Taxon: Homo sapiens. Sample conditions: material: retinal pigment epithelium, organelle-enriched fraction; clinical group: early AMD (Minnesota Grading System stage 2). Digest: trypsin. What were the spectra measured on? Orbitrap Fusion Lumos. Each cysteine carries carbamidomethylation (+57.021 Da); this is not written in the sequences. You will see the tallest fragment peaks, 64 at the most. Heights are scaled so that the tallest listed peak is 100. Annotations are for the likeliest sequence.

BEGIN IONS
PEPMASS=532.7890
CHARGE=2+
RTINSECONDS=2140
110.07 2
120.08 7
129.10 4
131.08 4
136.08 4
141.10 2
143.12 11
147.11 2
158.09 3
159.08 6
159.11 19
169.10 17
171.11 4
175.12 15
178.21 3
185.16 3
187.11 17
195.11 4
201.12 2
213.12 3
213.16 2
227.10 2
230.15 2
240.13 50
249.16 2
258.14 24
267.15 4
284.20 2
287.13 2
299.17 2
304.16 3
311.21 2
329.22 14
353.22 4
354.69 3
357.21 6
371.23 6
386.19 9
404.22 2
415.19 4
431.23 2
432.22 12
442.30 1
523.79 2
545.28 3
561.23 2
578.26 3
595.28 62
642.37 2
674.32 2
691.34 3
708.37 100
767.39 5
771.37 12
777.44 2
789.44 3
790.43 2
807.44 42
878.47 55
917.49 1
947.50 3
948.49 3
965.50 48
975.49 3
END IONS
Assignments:
- 131.08: int(SA-CO)
- 136.08: imm. Y
- 143.12: int(AV-CO)
- 158.09: y1-NH3
- 159.08: int(SA)
- 159.11: a2
- 169.10: b2-H2O
- 171.11: int(AV)
- 175.12: y1
- 185.16: int(VL-CO)
- 187.11: b2
- 213.16: int(VL)
- 230.15: a3
- 240.13: b3-H2O
- 258.14: b3
- 284.20: int(AVL)
- 287.13: y2-NH3
- 304.16: y2
- 329.22: a4
- 354.69: y5++
- 357.21: b4
- 371.23: int(SAVL)
- 404.22: y6++
- 415.19: y3-NH3
- 431.23: y7-NH3++
- 432.22: y3
- 523.79: precursor-H2O++
- 578.26: y4-NH3
- 595.28: y4
- 691.34: y5-NH3
- 708.37: y5
- 807.44: y6
- 878.47: y7
- 947.50: y8-H2O
- 948.49: y8-NH3
- 965.50: y8
Leading candidate: VSAVLYQER
Probability: 0.99
Runners-up: none
Modifications: none | Mass error: -2.6 ppm | Explained intensity: 86% | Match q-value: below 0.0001 | Taxon: Homo sapiens | Order taken from the database: none